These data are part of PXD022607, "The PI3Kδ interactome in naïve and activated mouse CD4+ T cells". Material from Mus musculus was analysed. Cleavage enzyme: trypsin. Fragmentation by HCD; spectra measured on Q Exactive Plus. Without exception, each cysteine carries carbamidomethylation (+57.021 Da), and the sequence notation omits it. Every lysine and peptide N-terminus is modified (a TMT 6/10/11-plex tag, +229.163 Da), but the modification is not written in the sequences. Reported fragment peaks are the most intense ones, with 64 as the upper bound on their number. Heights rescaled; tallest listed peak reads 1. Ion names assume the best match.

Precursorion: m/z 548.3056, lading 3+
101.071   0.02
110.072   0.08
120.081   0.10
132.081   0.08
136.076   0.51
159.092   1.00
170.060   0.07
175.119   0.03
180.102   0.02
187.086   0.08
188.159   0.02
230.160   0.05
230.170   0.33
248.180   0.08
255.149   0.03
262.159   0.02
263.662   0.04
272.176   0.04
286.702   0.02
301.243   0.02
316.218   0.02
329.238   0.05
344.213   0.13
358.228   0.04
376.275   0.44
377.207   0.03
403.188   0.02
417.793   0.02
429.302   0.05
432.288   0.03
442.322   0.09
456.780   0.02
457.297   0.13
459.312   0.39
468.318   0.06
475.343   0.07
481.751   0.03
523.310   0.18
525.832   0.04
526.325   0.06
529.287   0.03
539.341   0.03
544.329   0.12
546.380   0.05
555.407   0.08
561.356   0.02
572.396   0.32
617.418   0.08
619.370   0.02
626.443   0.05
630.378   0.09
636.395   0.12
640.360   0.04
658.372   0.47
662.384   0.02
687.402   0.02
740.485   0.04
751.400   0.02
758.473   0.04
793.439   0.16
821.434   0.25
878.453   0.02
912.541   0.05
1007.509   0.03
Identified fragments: 376.275 is y1 | 523.310 is y2 | 262.159 is y2^2 | 636.395 is y3 | 344.213 is b1 | 457.297 is b2 | 544.329 is b3 | 658.372 is b4 | 821.434 is b5 | 1007.509 is b6 | 459.312 is y2-64 | 230.160 is y2-64^2 | 572.396 is y3-64 | 619.370 is y3-17 | 758.473 is y4-64 | 640.360 is b4-18 | 316.218 is a1 | 429.302 is a2 | 630.378 is a4 | 793.439 is a5 | 136.076 is immonium Y | 159.092 is immonium W | 230.170 is intact tag
Leading candidate: NLSNYWLM[+15.9949]K
Estimated probability: 0.99
Other candidates: none close
Elemental formula: C70[13C]8H121N15[15N]2O19S
Monoisotopic mass: 1641.8954 Da
Precursor error: -0.3 ppm
Matched intensity: 73%
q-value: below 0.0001
Source protein: Thymocyte nuclear protein 1 (Thyn1, Q91YJ3)
Position in protein: 53-61
Precursor neutral mass: 1641.895 Da
Order taken from the database: none